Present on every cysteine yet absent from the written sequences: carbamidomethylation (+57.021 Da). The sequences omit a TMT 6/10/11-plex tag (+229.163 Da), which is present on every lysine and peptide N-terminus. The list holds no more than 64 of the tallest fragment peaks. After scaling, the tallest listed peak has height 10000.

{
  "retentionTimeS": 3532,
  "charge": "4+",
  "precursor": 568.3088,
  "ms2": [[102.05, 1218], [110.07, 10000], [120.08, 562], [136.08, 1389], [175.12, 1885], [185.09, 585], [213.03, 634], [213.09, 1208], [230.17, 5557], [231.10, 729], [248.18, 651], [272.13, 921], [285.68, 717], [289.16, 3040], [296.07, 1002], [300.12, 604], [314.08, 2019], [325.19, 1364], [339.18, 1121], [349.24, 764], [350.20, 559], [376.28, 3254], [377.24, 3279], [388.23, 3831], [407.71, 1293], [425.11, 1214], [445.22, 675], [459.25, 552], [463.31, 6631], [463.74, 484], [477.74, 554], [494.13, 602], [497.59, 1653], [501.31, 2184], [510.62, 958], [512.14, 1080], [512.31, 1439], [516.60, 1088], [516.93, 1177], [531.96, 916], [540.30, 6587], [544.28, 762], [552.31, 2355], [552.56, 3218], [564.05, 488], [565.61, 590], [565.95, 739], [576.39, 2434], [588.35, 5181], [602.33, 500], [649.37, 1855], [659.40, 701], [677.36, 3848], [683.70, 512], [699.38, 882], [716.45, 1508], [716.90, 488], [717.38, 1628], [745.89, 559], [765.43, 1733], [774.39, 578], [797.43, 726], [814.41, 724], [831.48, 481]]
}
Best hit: FYHPDKEDGM[Oxidation]LSK (0.99)
Molecular formula: C94[13C]12H163N20[15N]3O29S; Precursor error: +1.7 ppm; Bond coverage: 10 of 12; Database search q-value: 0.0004; Protein match: Complement C3 (C3, Q2UVX4); Residues: 1490-1502; Precursor neutral mass: 2269.206 Da; Order not shown by the fragments: P4-D5, K6-E7
Peak identities:
376.28	y1
463.31	y2
576.39	y3
797.43	y10²⁺
531.96	y10³⁺
377.24	b1
540.30	b2
677.36	b3
339.18	b3²⁺
445.22	b5²⁺
459.25	b7³⁺
745.89	b8²⁺
497.59	b8³⁺
774.39	b9²⁺
516.60	b9³⁺
565.61	b10³⁺
716.45	y5-CH4SO
831.48	y6-CH4SO
765.43	y10-CH4SO²⁺
349.24	a1
512.31	a2
649.37	a3
552.31	p-CH4SO⁴⁺
564.05	p-NH3⁴⁺
185.09	int(PD-CO)
213.09	int(PD)
602.33	int(DKE)
814.41	int(PDKED)
102.05	imm(E)
110.07	imm(H)
120.08	imm(F)
136.08	imm(Y)
230.17	intact tag
516.93	b9³⁺ iso1
552.56	p-CH4SO⁴⁺ iso1
565.95	b10³⁺ iso1

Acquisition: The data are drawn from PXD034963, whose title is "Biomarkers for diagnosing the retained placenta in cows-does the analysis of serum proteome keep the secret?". Sampled organism(s): Bos taurus. The digest was prepared with trypsin. The measurements were made on Q Exactive.